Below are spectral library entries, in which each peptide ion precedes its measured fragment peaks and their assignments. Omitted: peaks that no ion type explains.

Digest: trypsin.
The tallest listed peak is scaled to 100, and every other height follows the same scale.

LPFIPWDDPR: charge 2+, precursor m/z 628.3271
120.081	9	imm. F
175.118	9	y1
183.149	6	a2
211.143	13	b2
217.133	7	PF-CO internal
245.128	20	PF internal
254.160	1	y2-H2O
255.144	4	y2-NH3
256.144	1	PW-CO internal
272.171	100	y2
284.138	3	PW internal
330.217	2	a3
340.201	2	b3-H2O
358.211	33	b3
387.198	1	y3
399.166	2	PWD internal
443.300	9	a4
471.295	6	b4
514.192	17	PWDD internal
688.301	1	y5
785.355	37	y6
898.438	4	y7
984.477	2	b8
1045.507	5	y8
1142.559	1	y9
Match confidence: 0.99

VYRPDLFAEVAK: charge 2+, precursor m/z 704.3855
102.055	7	imm. E
120.081	8	imm. F
129.102	28	y1-H2O
130.086	18	y1-NH3
136.076	6	imm. Y
147.113	33	y1
200.139	12	y2-H2O
201.087	7	AE internal
218.150	44	y2
235.144	5	a2
300.155	4	AEV internal
317.218	15	y3
419.240	13	b3
446.234	7	b7++
481.758	11	b8++
546.278	14	b9++
631.319	19	b5
744.402	14	b6
759.433	4	y7-H2O
777.447	6	y7
891.472	20	b7
934.509	5	a8
962.509	26	b8
989.528	10	y9
1063.557	11	a9
1091.550	100	b9
1162.623	14	a10
1190.618	34	b10
1233.661	15	a11
1261.655	23	b11
Match confidence: 0.99

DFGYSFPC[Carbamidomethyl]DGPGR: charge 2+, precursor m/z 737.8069
120.081	39	imm. F
136.076	55	imm. Y
175.119	11	y1
193.097	12	GY-CO internal
221.092	7	GY internal
235.107	79	a2
263.102	44	b2
290.113	8	GYS-H2O internal
308.123	8	GYS internal
320.123	50	b3
379.665	13	y7++
386.214	83	y4
455.191	9	FGYS internal
758.323	100	y7
905.392	21	y8
992.422	35	y9
Match confidence: 0.99